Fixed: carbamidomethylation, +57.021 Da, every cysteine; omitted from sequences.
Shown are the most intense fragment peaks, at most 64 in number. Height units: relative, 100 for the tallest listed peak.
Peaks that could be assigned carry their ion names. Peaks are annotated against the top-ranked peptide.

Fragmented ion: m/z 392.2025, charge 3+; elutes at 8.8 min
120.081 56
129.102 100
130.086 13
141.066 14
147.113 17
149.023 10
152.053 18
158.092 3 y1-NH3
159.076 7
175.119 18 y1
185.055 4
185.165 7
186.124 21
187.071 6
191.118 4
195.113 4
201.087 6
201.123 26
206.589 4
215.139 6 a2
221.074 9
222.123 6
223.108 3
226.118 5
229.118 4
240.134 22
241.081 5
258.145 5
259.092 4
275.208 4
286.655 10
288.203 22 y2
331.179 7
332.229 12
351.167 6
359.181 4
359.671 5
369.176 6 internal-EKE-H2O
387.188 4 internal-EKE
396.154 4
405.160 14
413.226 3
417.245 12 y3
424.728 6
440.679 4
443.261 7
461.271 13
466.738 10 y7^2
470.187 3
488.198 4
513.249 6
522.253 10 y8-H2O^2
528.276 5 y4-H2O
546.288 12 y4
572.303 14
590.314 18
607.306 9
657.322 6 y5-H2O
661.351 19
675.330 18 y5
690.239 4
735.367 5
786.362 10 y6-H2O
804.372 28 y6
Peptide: LEKEEEEIR (0.99)
Formula: C49H83N13O20
Calculated monoisotopic mass: 1173.5877 Da
Precursor error: -1.8 ppm
Backbone bonds with an ion: 7 of 8
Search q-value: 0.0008
Species: Homo sapiens
Precursor neutral mass: 1173.586 Da
Residues whose order the peaks leave open: L1-E2

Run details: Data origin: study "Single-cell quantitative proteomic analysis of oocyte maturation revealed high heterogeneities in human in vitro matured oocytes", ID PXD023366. The sample is from Homo sapiens. Proteolytic enzyme: trypsin. Fragmentation by HCD; spectra measured on Q Exactive HF.